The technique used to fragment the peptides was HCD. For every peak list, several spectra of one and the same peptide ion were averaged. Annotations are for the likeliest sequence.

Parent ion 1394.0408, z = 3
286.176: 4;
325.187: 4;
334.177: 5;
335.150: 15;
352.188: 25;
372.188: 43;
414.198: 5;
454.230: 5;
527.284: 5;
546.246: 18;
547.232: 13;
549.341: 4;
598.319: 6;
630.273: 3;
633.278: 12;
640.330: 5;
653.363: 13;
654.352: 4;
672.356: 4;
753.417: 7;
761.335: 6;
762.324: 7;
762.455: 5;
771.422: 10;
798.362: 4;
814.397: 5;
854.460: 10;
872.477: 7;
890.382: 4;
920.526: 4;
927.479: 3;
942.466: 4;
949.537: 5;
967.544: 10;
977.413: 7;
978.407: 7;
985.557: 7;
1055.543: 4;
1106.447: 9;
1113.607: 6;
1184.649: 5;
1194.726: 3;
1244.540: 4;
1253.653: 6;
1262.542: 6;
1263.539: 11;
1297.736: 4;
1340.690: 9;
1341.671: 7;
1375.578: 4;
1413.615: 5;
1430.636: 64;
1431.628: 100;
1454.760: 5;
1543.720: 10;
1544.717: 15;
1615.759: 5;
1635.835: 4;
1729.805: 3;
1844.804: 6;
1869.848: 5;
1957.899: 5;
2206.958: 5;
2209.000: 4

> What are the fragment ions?
- b(3), 286.176
- internal PAGV, 325.187
- y(2), 335.150
- internal LSGN, 372.188
- internal PAGVE, 454.230
- y(4), 546.246
- y(5), 633.278
- b(7)-H2O, 654.352
- b(7), 672.356
- b(8)-H2O, 753.417
- y(6), 761.335
- b(8), 771.422
- b(9)-H2O, 854.460
- b(9), 872.477
- y(7), 890.382
- b(10)-H2O, 967.544
- y(8), 977.413
- y(8) iso1, 978.407
- b(10), 985.557
- y(9), 1106.447
- b(11), 1113.607
- b(12), 1184.649
- y(11)-H2O, 1244.540
- y(11), 1262.542
- b(13), 1297.736
- y(13)-NH3, 1413.615
- y(13), 1430.636
- y(13) iso1, 1431.628
- y(14), 1543.720
- y(14) iso1, 1544.717
- y(17), 1844.804
- y(18), 1957.899

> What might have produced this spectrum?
{"ITALGDTVTIQALSGNGEALLALLDN[+0.9840]ALPAGVESEQSPNC[+57.0215]R": "secure"}